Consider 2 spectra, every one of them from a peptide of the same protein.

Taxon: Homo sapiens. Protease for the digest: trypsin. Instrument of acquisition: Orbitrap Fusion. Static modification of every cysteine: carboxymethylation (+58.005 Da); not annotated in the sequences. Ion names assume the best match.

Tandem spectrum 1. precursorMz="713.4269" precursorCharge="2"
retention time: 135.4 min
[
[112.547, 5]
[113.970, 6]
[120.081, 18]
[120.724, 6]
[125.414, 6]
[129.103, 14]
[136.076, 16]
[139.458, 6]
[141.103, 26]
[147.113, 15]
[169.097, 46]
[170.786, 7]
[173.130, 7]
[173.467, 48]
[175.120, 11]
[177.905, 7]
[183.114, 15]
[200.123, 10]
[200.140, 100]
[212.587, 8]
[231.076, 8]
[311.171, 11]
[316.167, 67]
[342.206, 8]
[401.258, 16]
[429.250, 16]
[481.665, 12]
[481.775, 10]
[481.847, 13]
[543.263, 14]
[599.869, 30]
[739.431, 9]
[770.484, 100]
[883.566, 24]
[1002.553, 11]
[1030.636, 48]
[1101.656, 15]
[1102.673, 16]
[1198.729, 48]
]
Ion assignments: 120.081 imm. F, 129.103 y1-H2O, 141.103 int. PA-CO, 147.113 y1, 169.097 int. PA, 200.140 a2, 311.171 int. PNV, 316.167 int. PAF, 429.250 int. IPAF, 599.869 y11²⁺, 770.484 y7, 883.566 y8, 1030.636 y9, 1198.729 y11
Potential peptides:
  NIPAFLPNVLSLK (0.99)

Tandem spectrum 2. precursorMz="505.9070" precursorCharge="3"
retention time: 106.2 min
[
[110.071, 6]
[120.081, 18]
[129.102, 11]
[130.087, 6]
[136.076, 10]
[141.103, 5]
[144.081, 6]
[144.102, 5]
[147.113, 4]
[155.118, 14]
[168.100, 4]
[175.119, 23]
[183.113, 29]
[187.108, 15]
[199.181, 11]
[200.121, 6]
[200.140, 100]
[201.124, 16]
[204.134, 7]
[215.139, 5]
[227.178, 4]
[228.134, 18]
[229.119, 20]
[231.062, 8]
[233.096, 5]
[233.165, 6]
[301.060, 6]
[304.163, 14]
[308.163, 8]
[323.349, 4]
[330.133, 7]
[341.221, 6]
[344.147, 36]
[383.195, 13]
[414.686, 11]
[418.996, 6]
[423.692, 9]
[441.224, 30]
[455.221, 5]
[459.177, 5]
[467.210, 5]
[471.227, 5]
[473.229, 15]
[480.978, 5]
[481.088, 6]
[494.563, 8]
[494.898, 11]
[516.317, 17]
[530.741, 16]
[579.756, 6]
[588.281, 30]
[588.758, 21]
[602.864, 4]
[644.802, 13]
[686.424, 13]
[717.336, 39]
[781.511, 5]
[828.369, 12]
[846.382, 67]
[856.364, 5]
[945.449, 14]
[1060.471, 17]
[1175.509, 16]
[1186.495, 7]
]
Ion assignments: 110.071 imm. H, 120.081 imm. F, 175.119 y1, 199.181 int. LL-CO, 200.140 a2, 201.124 int. LD-CO, 227.178 int. LL, 228.134 b2, 229.119 int. LD, 231.062 int. DD, 304.163 y2, 330.133 int. DDV, 341.221 b3, 344.147 int. LDD, 414.686 y6-H2O²⁺, 423.692 y6²⁺, 441.224 y3, 459.177 int. DDVE, 473.229 y7²⁺, 530.741 y8²⁺, 588.281 y4, 644.802 y10²⁺, 717.336 y5, 828.369 y6-H2O, 846.382 y6, 945.449 y7, 1060.471 y8, 1175.509 y9
Potential peptides:
  NLLDDVEEFHER (0.99)

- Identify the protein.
  Lysine-specific demethylase 5A (KDM5A, P29375).